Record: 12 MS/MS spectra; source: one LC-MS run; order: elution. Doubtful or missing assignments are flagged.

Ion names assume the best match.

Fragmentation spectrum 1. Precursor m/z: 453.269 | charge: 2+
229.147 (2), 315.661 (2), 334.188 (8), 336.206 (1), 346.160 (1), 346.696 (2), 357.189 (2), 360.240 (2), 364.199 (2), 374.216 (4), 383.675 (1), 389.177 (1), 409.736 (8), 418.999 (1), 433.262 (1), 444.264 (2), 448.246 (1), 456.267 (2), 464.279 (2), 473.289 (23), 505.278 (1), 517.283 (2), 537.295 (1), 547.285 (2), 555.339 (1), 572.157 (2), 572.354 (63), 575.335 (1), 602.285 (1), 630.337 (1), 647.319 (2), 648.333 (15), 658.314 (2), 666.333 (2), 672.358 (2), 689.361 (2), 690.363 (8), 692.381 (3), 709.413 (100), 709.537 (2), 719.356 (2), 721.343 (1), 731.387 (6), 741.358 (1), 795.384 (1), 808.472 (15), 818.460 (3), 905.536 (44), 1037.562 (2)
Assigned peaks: y3 +QAR = 374.216, y4 +V = 473.289, y5 +V = 572.354, y6 +H = 709.413, y7 +V = 808.472, b3 +PVH = 334.188, b4 +V = 433.262, y3-NH3 = 357.189, y6-NH3 = 692.381, y6-NH3++ = 346.696, p-H2O++ = 444.264, p = 905.536, int(VHV) = 336.206
Peptide candidates:
* PVHVVQAR 99%
Elemental formula: C40H68N14O10; Share of listed intensity explained: 75%; Bond coverage: 5 of 7; Neutral mass: 904.523 Da; Residues whose order the peaks leave open: Q6-R8

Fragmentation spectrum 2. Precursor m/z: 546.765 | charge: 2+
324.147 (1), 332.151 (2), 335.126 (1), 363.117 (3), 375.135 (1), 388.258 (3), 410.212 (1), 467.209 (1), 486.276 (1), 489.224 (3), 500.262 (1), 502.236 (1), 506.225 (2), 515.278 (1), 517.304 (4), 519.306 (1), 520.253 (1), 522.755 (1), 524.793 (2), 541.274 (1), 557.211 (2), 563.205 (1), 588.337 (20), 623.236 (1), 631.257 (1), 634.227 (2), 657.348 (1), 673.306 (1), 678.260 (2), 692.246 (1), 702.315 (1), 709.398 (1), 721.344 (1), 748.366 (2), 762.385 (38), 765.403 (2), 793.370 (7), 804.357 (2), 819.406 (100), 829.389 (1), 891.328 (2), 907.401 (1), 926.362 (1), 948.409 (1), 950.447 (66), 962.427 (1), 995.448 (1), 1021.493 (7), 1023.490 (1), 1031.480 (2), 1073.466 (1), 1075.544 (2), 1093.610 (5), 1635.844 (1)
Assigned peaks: y4 = 388.258, y5 +E = 517.304, y6 +A = 588.337, y7 +C[Propionamide] = 762.385, y8 +G = 819.406, y8++ = 410.212, y9 +M = 950.447, y10 +A = 1021.493, y9-NH3++ = 467.209, y10-H2O++ = 502.236, int(MGC[Propionamide]) = 363.117, int(C[Propionamide]AE) = 375.135
Peptide candidates:
* AAMGC[Propionamide]AEAGLK 75%
* none of these 25%
Neutral mass: 1091.515 Da

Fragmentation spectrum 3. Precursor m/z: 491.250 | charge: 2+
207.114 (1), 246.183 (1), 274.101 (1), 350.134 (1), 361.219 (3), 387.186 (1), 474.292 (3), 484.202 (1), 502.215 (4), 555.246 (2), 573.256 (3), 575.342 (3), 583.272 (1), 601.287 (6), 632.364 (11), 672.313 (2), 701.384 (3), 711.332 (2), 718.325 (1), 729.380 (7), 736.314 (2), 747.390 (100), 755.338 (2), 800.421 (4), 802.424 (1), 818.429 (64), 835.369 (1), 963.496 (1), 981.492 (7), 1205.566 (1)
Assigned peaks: y2 +VK = 246.183, y4 +ID = 474.292, y5 +T = 575.342, y6 +G = 632.364, y7 +N[Deamidated] = 747.390, y8 +A = 818.429, b3 +YAN[Deamidated] = 350.134, b7 = 736.314, y7-H2O = 729.380, y8-H2O = 800.421, a2 = 207.114, p = 981.492, int(N[Deamidated]GTI) = 387.186
Peptide candidates:
* YAN[Deamidated]GTIDVK 99%
Elemental formula: C43H68N10O16; Share of listed intensity explained: 85%; Bond coverage: 6 of 8; Neutral mass: 980.485 Da; Residues whose order the peaks leave open: I6-D7, V8-K9

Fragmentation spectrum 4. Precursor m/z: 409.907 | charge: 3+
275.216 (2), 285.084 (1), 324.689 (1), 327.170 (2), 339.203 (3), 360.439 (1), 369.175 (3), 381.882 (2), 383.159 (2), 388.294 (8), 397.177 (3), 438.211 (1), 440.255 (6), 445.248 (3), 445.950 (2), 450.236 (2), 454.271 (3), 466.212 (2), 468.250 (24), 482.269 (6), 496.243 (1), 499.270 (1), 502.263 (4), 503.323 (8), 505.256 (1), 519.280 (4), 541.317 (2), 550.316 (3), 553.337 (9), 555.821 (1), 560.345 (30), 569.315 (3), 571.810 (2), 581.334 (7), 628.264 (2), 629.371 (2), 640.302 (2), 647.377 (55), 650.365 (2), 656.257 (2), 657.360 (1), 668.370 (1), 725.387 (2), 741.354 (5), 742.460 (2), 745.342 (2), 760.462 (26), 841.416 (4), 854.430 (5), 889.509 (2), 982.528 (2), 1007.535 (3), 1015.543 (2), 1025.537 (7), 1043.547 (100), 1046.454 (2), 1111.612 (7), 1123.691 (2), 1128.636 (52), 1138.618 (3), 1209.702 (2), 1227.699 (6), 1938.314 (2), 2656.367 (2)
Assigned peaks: y3 +LKK = 388.294, y4 +D = 503.323, y5 +G = 560.345, y6 +S = 647.377, y7 +L = 760.462, y8 +E = 889.509, y10 +S[Dehydrated]G = 1015.543, y11 +L = 1128.636, b4 = 339.203, b5 +E = 468.250, b6 +L = 581.334, b7 +S = 668.370, b8 +G = 725.387, y6-H2O = 629.371, y7-H2O = 742.460, y10-H2O++ = 499.270, y11-NH3 = 1111.612, y11-H2O++ = 555.821, b5-H2O = 450.236, b7-H2O = 650.365, a5 = 440.255, a6 = 553.337, p = 1227.699
Peptide candidates:
* VLS[Dehydrated]GELSGDLKK 85%
* none of these 15%
Elemental formula: C54H94N14O18; Share of listed intensity explained: 56%; Bond coverage: 8 of 11; Neutral mass: 1226.699 Da; Residues whose order the peaks leave open: S3-G4, L10-K12

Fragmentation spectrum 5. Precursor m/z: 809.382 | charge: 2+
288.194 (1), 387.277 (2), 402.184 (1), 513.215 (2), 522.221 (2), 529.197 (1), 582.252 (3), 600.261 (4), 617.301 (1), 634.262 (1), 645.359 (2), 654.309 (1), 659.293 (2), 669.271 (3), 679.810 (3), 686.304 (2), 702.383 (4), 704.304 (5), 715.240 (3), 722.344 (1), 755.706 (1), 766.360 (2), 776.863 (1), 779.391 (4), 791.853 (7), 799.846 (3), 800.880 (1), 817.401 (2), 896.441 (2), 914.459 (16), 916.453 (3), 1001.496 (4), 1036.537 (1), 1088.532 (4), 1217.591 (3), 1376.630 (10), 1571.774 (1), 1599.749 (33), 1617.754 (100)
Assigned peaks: y3 +VLR = 387.277, y5 +EE = 645.359, y6 +G = 702.383, y7 +N[Deamidated] = 817.401, y8 +P = 914.459, y9 +S = 1001.496, y10 +S = 1088.532, y12 +C[Carbamidomethyl]Q = 1376.630, b3 +QLC[Carbamidomethyl] = 402.184, b6 +QSS = 704.304, y8-H2O = 896.441, y12-H2O++ = 679.810, b4-NH3 = 513.215, b6-H2O = 686.304, p-NH3++ = 800.880, p = 1617.754
Peptide candidates:
* QLC[Carbamidomethyl]QSSPN[Deamidated]GEEVLR 99%
Elemental formula: C65H108N20O26S; Share of listed intensity explained: 66%; Bond coverage: 9 of 13; Neutral mass: 1616.749 Da; Residues whose order the peaks leave open: Q1-L2, V12-R14

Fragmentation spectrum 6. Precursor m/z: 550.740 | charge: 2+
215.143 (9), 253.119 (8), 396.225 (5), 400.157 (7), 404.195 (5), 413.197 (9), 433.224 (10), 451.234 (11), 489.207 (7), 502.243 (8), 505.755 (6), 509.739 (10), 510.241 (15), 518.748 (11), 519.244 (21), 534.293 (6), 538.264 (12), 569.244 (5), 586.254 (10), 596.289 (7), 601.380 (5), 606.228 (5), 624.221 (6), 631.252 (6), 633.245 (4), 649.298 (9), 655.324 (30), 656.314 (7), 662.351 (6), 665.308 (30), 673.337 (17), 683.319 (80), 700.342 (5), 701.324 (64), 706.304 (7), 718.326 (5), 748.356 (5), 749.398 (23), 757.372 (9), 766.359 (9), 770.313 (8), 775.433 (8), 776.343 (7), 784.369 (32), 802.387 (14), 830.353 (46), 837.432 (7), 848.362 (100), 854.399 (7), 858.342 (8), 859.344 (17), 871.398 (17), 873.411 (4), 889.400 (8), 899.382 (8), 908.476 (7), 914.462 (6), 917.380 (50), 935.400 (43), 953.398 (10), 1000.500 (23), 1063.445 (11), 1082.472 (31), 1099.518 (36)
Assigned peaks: y2 +SF = 253.119, y3 +M[Oxidation] = 400.157, y7 = 858.342, b4 = 451.234, b5 +S = 538.264, b6 +Y = 701.324, b7 +M[Oxidation] = 848.362, b8 +S = 935.400, y5-CH4SO = 586.254, b4-H2O = 433.224, b6-H2O = 683.319, b7-CH4SO = 784.369, b7-H2O = 830.353, b8-CH4SO = 871.398, b8-H2O = 917.380, a2 = 215.143, a6 = 673.337
Peptide candidates:
* ELAHSYM[Oxidation]SF 99%
Elemental formula: C49H69N11O16S; Share of listed intensity explained: 51%; Bond coverage: 6 of 8; Neutral mass: 1099.465 Da; Residues whose order the peaks leave open: E1-L2, A3-H4

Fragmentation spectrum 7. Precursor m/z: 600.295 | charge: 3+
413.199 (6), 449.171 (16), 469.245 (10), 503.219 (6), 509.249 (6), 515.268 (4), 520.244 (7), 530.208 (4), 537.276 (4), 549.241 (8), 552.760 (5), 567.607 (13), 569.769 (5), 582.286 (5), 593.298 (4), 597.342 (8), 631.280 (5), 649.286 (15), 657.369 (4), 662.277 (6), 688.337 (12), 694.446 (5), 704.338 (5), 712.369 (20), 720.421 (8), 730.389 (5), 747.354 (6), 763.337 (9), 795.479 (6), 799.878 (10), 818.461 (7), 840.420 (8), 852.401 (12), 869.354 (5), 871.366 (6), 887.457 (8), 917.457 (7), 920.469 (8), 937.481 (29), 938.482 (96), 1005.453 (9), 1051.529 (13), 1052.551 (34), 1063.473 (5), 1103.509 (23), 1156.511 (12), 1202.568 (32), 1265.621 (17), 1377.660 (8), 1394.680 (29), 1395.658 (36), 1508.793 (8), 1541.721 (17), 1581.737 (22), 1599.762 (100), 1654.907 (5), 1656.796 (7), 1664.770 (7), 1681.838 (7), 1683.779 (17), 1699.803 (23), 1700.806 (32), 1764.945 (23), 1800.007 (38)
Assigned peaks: y5 = 597.342, y6 +D = 712.369, y7 +Q = 840.420, y8 +P = 937.481, y8++ = 469.245, y9 +N = 1051.529, y11 +DV = 1265.621, y12 +Q[Deamidated] = 1394.680, y13 +F = 1541.721, y14++ +G = 799.878, y15 +T = 1699.803, b6 = 649.286, y8-NH3 = 920.469, y12-NH3 = 1377.660, y14-NH3 = 1581.737, b6-H2O = 631.280, int(GFQ[Deamidated]D) = 449.171, y15 13C = 1700.806
Peptide candidates:
* VTGFQ[Deamidated]DVNPQDEHALK 95%
Elemental formula: C78H119N21O28; Share of listed intensity explained: 31%; Bond coverage: 11 of 15; Neutral mass: 1797.863 Da; Residues whose order the peaks leave open: E12-K16

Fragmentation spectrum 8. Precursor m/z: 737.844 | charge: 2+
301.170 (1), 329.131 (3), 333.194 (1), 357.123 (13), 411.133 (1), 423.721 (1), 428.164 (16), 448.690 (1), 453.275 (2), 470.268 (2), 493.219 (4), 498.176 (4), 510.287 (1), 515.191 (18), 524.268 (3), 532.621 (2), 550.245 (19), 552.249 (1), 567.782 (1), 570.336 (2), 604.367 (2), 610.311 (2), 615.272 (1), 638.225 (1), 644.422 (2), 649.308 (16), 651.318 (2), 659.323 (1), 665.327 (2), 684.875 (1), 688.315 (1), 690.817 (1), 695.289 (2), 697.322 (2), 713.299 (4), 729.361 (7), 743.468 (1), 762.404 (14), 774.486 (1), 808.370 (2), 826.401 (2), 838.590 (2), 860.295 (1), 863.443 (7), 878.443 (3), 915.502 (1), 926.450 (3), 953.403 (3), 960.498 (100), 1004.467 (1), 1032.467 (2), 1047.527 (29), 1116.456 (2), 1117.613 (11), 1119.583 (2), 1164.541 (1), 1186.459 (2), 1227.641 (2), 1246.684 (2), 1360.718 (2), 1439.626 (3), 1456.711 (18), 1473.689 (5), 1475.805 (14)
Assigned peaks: y3 +SAR = 333.194, y4 +C[Carbamidomethyl] = 493.219, y5 +G = 550.245, y6 +V = 649.308, y7 +L = 762.404, y8 +T = 863.443, y9 +P = 960.498, y10 +S = 1047.527, y10++ = 524.268, b3 +C[Carbamidomethyl]N[Ammonia-loss]V = 357.123, b4 +A = 428.164, b5 +S = 515.191, b7 +PT = 713.299, b4-NH3 = 411.133, b7-H2O = 695.289, b8-H2O = 808.370, a3 = 329.131
Peptide candidates:
* C[Carbamidomethyl]N[Ammonia-loss]VASPTLVGC[Carbamidomethyl]SAR 75%
* none of these 25%
Neutral mass: 1473.673 Da

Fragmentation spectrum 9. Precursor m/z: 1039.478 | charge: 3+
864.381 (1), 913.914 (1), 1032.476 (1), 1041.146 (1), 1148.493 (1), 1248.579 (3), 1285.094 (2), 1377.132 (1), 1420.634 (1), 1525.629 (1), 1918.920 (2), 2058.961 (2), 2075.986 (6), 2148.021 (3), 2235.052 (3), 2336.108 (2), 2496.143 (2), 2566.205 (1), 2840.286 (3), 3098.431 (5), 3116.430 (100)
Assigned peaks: y11 = 1148.493, y19 = 1918.920, y22 +AGT = 2148.021, y23 +S = 2235.052, y24 +T = 2336.108, y25 +C[Carbamidomethyl] = 2496.143, y25++ = 1248.579, y28++ +DAA = 1377.132, y29 +S = 2840.286, y29++ = 1420.634, y21-H2O = 2058.961, p = 3116.430
Peptide candidates:
* LYSDAAC[Carbamidomethyl]TSAGTLLTVSAADGSSHAC[Carbamidomethyl]VSDTK 90%
Elemental formula: C127H206N36O51S2; Share of listed intensity explained: 86%; Bond coverage: 8 of 30; Neutral mass: 3115.412 Da; Residues whose order the peaks leave open: L1-Y2, D4-A6, A10-T12, L13-D20, G21-K31

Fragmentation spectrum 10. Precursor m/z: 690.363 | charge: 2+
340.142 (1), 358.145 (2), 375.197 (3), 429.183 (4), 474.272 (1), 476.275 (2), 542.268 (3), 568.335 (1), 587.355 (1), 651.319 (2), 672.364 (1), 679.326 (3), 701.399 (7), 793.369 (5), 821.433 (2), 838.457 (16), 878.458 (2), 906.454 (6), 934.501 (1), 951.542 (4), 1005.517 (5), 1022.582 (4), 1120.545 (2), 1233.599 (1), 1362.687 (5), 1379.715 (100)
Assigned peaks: y3 +NNK = 375.197, y4 +V = 474.272, y5 +L = 587.355, y6 +N = 701.399, y7 +H = 838.457, y8 +L = 951.542, y8++ = 476.275, y9 +A = 1022.582, y10++ +I = 568.335, b3 +C[Pyro-carbamidomethyl]TI = 358.145, b4 +A = 429.183, b5 +L = 542.268, b6 +H = 679.326, b7 +N = 793.369, b8 +L = 906.454, b9 +V = 1005.517, y7-NH3 = 821.433, a8 = 878.458, p = 1379.715
Peptide candidates:
* C[Pyro-carbamidomethyl]TIALHNLVNNK 75%
* none of these 25%
Neutral mass: 1378.711 Da

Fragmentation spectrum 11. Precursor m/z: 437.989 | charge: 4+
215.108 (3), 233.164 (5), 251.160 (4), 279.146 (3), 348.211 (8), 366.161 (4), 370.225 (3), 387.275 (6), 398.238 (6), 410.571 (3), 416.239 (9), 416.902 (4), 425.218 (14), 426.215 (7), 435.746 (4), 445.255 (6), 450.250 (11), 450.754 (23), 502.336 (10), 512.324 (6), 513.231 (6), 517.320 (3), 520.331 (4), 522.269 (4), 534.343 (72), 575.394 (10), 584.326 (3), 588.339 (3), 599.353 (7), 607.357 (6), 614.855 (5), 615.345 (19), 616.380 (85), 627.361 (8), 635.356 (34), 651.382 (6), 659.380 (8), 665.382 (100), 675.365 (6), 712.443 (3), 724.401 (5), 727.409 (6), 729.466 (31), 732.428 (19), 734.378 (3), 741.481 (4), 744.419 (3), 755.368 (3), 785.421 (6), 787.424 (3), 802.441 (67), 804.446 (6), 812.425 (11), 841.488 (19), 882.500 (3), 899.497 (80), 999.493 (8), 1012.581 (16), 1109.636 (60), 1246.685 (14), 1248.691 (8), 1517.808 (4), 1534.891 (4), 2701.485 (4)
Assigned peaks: y3 +VIR = 387.275, y4 +F = 534.343, y5 +M = 665.382, y6 +H = 802.441, y7 +P = 899.497, y7++ = 450.250, y8 +L = 1012.581, y9 +P = 1109.636, y10 +H = 1246.685, y10+++ = 416.239, b2 +DV = 215.108, b14++ = 787.424, y4-NH3 = 517.320, y6-NH3 = 785.421, y10-NH3++ = 615.345, int(PHM) = 366.161, int(SSIH) = 425.218, int(HPLP) = 445.255, int(PHMF) = 513.231, y7++ 13C = 450.754
Peptide candidates:
* DVSSIHPLPHMFVIR with an M+1 precursor 99%
Elemental formula: C80H126N22O20S; Share of listed intensity explained: 57%; Bond coverage: 10 of 14; Neutral mass: 1747.927 Da (M+1 peak); Residues whose order the peaks leave open: D1-V2, S3-I5, V13-I14

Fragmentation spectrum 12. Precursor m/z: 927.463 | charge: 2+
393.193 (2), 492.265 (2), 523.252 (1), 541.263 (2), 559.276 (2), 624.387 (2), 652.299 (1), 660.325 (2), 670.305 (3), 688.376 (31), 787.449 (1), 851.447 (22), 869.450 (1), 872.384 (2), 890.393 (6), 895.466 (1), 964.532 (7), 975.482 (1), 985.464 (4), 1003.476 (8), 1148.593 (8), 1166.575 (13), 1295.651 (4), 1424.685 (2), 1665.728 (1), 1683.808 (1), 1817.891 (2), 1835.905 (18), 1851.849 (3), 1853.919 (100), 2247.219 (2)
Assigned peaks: y3 +M[Oxidation]AR = 393.193, y4 +V = 492.265, y7 +YPV = 851.447, y8 +I = 964.532, y10 +EW[Oxidation] = 1295.651, y11 +E = 1424.685, y14 +GTT = 1683.808, b6 = 559.276, b8 +EW[Oxidation] = 890.393, b9 +I = 1003.476, y6-CH4SO = 624.387, y7-CH4SO = 787.449, b6-H2O = 541.263, b7-H2O = 670.305, b8-H2O = 872.384, b9-H2O = 985.464, a9 = 975.482, p-CH4SO++ = 895.466, p = 1853.919
Peptide candidates:
* GLGTTEEW[Oxidation]IYPVVM[Oxidation]AR 75%
* none of these 25%
Neutral mass: 1852.911 Da

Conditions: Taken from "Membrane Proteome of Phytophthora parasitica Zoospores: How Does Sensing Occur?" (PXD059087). The sample originates from Phytophthora nicotianae. Experimental condition: material: zoospore flagella membrane fraction; time: zoospore stage; medium: V8 liquid medium, then 2% water agar for 7 days, zoospores released in water; extract: membrane-enriched (Mem-PER), SDS-PAGE gel band in-gel tryptic digest. Protease for the digest: trypsin. MS used: timsTOF Pro.